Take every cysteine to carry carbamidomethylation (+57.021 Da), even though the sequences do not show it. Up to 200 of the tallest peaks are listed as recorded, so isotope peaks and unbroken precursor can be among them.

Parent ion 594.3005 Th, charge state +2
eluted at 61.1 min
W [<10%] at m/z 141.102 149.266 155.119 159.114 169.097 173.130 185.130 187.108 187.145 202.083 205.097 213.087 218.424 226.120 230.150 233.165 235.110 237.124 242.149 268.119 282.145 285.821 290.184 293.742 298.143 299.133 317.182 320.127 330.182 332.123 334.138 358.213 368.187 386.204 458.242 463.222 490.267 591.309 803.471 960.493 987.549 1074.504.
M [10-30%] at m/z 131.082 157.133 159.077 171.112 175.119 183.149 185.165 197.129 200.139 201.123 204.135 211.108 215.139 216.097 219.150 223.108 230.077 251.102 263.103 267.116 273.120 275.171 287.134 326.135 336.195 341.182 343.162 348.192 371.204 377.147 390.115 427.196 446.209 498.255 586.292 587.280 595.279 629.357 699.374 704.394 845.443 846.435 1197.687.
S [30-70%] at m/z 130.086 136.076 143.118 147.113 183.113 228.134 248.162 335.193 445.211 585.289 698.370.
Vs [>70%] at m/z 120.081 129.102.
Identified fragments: 147.113 y1 | 248.162 y2 | 335.193 y3 | 498.255 y4 | 585.289 y5 | 698.370 y6 | 845.443 y7 | 1074.504 y9 | 228.134 b2 | 343.162 b3 | 129.102 y1-H2O | 130.086 y1-NH3 | 230.150 y2-H2O | 317.182 y3-H2O | 211.108 b2-NH3 | 326.135 b3-NH3 | 200.139 a2 | 330.182 internal FIS-H2O | 348.192 internal FIS | 377.147 internal NDF | 463.222 internal DFIS | 120.081 Imm-F | 136.076 Imm-Y | 336.195 y3 isotope | 586.292 y5 isotope | 699.374 y6 isotope
Suggested sequence: LNDFISYSTK, near certain
Calculated mass: 1186.5870 Da
Intensity explained: 45%
Bond coverage: 9 of 9
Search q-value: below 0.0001
Source protein: Flagellar hook-associated protein 2 (fliD, B4EYK6)
Protein positions: 205-214
Residues whose order the peaks leave open: none

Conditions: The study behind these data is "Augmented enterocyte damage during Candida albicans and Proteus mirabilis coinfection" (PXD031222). The study's record names Candida albicans and Proteus mirabilis HI4320. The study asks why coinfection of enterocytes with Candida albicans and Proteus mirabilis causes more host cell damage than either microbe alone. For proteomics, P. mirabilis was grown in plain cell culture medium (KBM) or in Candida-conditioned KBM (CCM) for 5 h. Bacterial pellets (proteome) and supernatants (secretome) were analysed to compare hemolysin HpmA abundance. Digestion was done with trypsin. Analysis was carried out on Q Exactive HF.